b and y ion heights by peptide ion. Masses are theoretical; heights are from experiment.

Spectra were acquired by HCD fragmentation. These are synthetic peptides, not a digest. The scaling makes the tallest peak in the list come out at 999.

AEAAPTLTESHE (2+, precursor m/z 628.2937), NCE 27
201.087 | 260 [b2]
272.124 | 609 [b3]
285.119 | 20 [y2]
343.161 | 230 [b4]
372.151 | 30 [y3]
457.217 | 420 [y8^2]
492.735 | 50 [y9^2]
501.194 | 20 [y4]
602.242 | 80 [y5]
715.326 | 50 [y6]
816.373 | 50 [y7]
913.426 | 999 [y8]
984.463 | 110 [y9]
1055.500 | 190 [y10]

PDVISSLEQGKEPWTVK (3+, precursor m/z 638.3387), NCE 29
147.113 | 197 [y1]
213.087 | 999 [b2]
246.181 | 118 [y2]
312.155 | 736 [b3]
347.229 | 105 [y3]
425.239 | 131 [b4]
472.764 | 26 [y8^2]
512.271 | 53 [b5]
533.308 | 26 [y4]
536.793 | 66 [y9^2]
599.304 | 53 [b6]
601.314 | 92 [y10^2]
630.361 | 329 [y5]
642.328 | 53 [b12^2]
657.856 | 66 [y11^2]
701.372 | 223 [y12^2]
712.388 | 53 [b7]
744.888 | 933 [y13^2]
759.404 | 118 [y6]
801.430 | 736 [y14^2]
834.417 | 39 [b15^2]
841.430 | 39 [b8]
850.965 | 579 [y15^2]
887.499 | 53 [y7]
908.478 | 579 [y16^2]
944.520 | 237 [y8]
1026.510 | 13 [b10]
1072.579 | 105 [y9]
1201.621 | 105 [y10]
1314.705 | 26 [y11]
1401.737 | 26 [y12]
1488.769 | 53 [y13]

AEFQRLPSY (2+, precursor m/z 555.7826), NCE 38
182.081 | 240 [y1]
201.087 | 519 [b2]
269.113 | 190 [y2]
316.661 | 50 [b5^2]
348.155 | 70 [b3]
366.166 | 400 [y3]
373.203 | 10 [b6^2]
476.214 | 20 [b4]
479.250 | 60 [y4]
632.315 | 699 [b5]
635.351 | 390 [y5]
745.399 | 270 [b6]
763.410 | 519 [y6]
910.478 | 999 [y7]
929.484 | 70 [b8]
1039.521 | 50 [y8]

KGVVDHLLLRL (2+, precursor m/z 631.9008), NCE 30
132.102 | 40 [y1]
186.124 | 80 [b2]
285.192 | 320 [b3]
288.203 | 140 [y2]
375.219 | 20 [b7^2]
382.761 | 90 [y6^2]
384.261 | 320 [b4]
401.287 | 200 [y3]
431.761 | 40 [b8^2]
440.274 | 80 [y7^2]
488.303 | 20 [b9^2]
489.808 | 160 [y8^2]
499.287 | 450 [b5]
514.371 | 350 [y4]
539.343 | 240 [y9^2]
566.353 | 370 [b10^2]
567.853 | 749 [y10^2]
627.455 | 380 [y5]
636.346 | 150 [b6]
749.430 | 140 [b7]
764.514 | 999 [y6]
862.515 | 110 [b8]
879.541 | 709 [y7]
975.599 | 50 [b9]
978.609 | 509 [y8]
1077.678 | 100 [y9]
1134.699 | 430 [y10]

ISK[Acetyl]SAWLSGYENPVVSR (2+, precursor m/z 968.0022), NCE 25
175.119 | 50 [y1]
262.151 | 270 [y2]
361.219 | 110 [y3]
371.229 | 70 [b3]
458.261 | 110 [b4]
529.298 | 120 [b5]
557.341 | 300 [y5]
671.383 | 200 [y6]
715.377 | 210 [b6]
800.426 | 220 [y7]
828.461 | 160 [b7]
867.944 | 60 [y15^2]
911.460 | 30 [y16^2]
915.493 | 50 [b8]
963.489 | 110 [y8]
972.515 | 20 [b9]
1020.511 | 490 [y9]
1107.543 | 999 [y10]
1135.578 | 40 [b10]
1220.627 | 549 [y11]
1264.621 | 40 [b11]
1378.664 | 50 [b12]
1406.706 | 370 [y12]
1477.743 | 130 [y13]
1564.775 | 150 [y14]
1574.785 | 20 [b14]

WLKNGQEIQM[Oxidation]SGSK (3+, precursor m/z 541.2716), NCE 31
147.113 | 90 [y1]
234.145 | 80 [y2]
291.166 | 110 [y3]
300.171 | 210 [b2]
327.150 | 90 [y6^2]
364.198 | 30 [b6^2]
378.198 | 260 [y4]
383.692 | 100 [y7^2]
428.719 | 110 [b7^2]
525.234 | 430 [y5]
599.330 | 90 [b5]
653.292 | 999 [y6]
661.822 | 569 [y12^2]
666.324 | 20 [b11^2]
718.364 | 559 [y13^2]
727.389 | 90 [b6]
766.376 | 450 [y7]
856.431 | 280 [b7]
895.419 | 290 [y8]
969.515 | 20 [b8]
1080.499 | 70 [y10]
1194.542 | 90 [y11]

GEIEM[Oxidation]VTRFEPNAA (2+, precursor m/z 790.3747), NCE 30
161.092 | 60 [y2]
187.071 | 150 [b2]
275.135 | 90 [y3]
300.155 | 140 [b3]
372.188 | 999 [y4]
429.198 | 60 [b4]
466.729 | 50 [b8^2]
576.233 | 60 [b5]
604.784 | 50 [b10^2]
653.311 | 30 [b11^2]
675.302 | 40 [b6]
745.851 | 60 [b13^2]
804.400 | 100 [y7]
905.448 | 270 [y8]
932.451 | 160 [b8]
1004.516 | 120 [y9]
1079.519 | 100 [b9]
1151.551 | 130 [y10]
1208.562 | 969 [b10]
1280.594 | 90 [y11]

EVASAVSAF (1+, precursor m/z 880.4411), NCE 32
166.086 | 173 [y1]
229.118 | 577 [b2]
237.123 | 173 [y2]
300.155 | 615 [b3]
324.155 | 192 [y3]
387.187 | 596 [b4]
423.224 | 115 [y4]
458.225 | 999 [b5]
494.261 | 154 [y5]
557.293 | 230 [b6]
581.293 | 19 [y6]
644.325 | 77 [b7]